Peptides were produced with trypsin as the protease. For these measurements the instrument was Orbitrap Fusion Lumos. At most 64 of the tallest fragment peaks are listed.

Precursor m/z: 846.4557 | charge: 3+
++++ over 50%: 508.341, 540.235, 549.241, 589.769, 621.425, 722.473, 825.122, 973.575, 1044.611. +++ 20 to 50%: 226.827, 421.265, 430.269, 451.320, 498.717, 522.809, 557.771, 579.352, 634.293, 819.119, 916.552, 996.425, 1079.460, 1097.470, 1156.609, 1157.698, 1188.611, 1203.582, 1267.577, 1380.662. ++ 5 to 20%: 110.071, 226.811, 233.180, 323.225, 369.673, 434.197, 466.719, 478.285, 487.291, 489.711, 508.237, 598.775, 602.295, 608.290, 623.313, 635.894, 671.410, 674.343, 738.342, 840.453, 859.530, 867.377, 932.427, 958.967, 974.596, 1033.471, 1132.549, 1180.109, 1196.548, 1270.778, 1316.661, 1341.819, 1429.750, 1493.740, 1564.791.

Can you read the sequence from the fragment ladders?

Precursor at m/z 846.4557 and 3+, hence neutral mass 2536.345 Da.

y series, C-terminal residue first, counted from water plus a proton (19.018):
y1 451.320: +432.302 = K(+304.21)
y2 508.341: +57.021 = G
y3 621.425: +113.084 = L/I
y4 722.473: +101.048 = T
y5 859.530: +137.057 = H
y6 916.552: +57.022 = G
y7 973.575: +57.023 = G
y8 1044.611: +71.036 = A
y9 1157.698: +113.087 = L/I
y10 1270.778: +113.080 = L/I
y11 1341.819: +71.041 = A
Delta (MH+ - last y): 1195.53 = residues left unassigned

The b ladder begins at 1.007 (a proton) and is read from the N-terminus:
b ion 623.313: +622.306 = residues left unassigned
b ion 738.342: +115.029 = D
b ion 867.377: +129.035 = E
b ion 996.425: +129.048 = E
b ion 1097.470: +101.045 = T
b ion 1196.548: +99.078 = V
b ion 1267.577: +71.029 = A
b ion 1380.662: +113.085 = L/I
b ion 1493.740: +113.078 = L/I
b ion 1564.791: +71.051 = A

That gives [622.306 Da]DEETVALLAGGHTLGK[+304.2071]; these steps do not settle the rest. Any L could be I.

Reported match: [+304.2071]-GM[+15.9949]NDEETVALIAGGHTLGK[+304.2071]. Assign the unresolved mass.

- [+304.2071]-GM[+15.9949]N: calculated 622.307, observed 622.306
The whole peptide comes to 2536.345 Da, against 2536.345 measured.

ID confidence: 99%
Peak annotations: y1+ +K[+304.2071] (451.320) | y2+ +G (508.341) | y3+ +L (621.425) | y4+ +T (722.473) | y5+ +H (859.530) | y5++ (430.269) | y6+ +G (916.552) | y7+ +G (973.575) | y7++ (487.291) | y8+ +A (1044.611) | y8++ (522.809) | y9+ +I (1157.698) | y9++ (579.352) | y10+ +L (1270.778) | y10++ (635.894) | y11+ +A (1341.819) | y11++ (671.410) | b3+ +[+304.2071]-GM[+15.9949]N (623.313) | b4+ +D (738.342) | b5+ +E (867.377) | b6+ +E (996.425) | b7+ +T (1097.470) | b8+ +V (1196.548) | b9+ +A (1267.577) | b10+ +L (1380.662) | b11+ +I (1493.740) | b12+ +A (1564.791) | b16++ (958.967) | y5-H2O++ (421.265) | y7-H2O++ (478.285) | b4-CH4SO+ (674.343) | b6-CH4SO+ (932.427) | b7-CH4SO+ (1033.471) | b7-H2O+ (1079.460) | b8-CH4SO+ (1132.549) | b9-CH4SO+ (1203.582) | b10-CH4SO+ (1316.661) | b11-CH4SO+ (1429.750) | prec-CH4SO+++ (825.122) | prec-H2O+++ (840.453) | imm. H (110.071)